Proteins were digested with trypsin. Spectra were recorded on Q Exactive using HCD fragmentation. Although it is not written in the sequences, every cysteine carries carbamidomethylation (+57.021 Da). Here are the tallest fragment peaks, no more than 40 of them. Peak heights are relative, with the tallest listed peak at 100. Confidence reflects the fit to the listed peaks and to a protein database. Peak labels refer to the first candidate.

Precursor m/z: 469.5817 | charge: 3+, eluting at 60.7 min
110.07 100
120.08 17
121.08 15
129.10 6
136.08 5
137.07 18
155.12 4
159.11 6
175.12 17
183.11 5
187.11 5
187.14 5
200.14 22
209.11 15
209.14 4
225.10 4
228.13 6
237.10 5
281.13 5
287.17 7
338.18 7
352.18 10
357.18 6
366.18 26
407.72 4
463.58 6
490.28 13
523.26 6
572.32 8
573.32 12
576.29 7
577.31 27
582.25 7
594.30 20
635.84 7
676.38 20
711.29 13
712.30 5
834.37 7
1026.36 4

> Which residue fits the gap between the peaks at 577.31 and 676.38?
The match is valine (V): gap 99.07, residue mass 99.07.

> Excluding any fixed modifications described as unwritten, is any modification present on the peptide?
No.

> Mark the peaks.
{"y1": 175.12, "y4": 490.28, "y5": 577.31, "y6": 676.38, "b2": 225.10, "b5": 523.26, "b6": 594.30, "b7++": 366.18, "b6-H2O": 576.29, "b7-H2O++": 357.18, "precursor-H2O+++": 463.58, "VS-CO internal": 159.11, "VS internal": 187.11, "NL-CO internal": 200.14, "NL internal": 228.13, "imm(H)": 110.07, "imm(F)": 120.08}

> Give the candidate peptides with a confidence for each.
HSNLAAHVSPAFR, very strong

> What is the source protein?
Small ribosomal subunit protein uS17 N-terminal domain-containing protein (LOC112278056, A9RQ30), residues 105 to 117; it is shared, with other genes numbering 1.

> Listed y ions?
y1, y4, y5 and y6.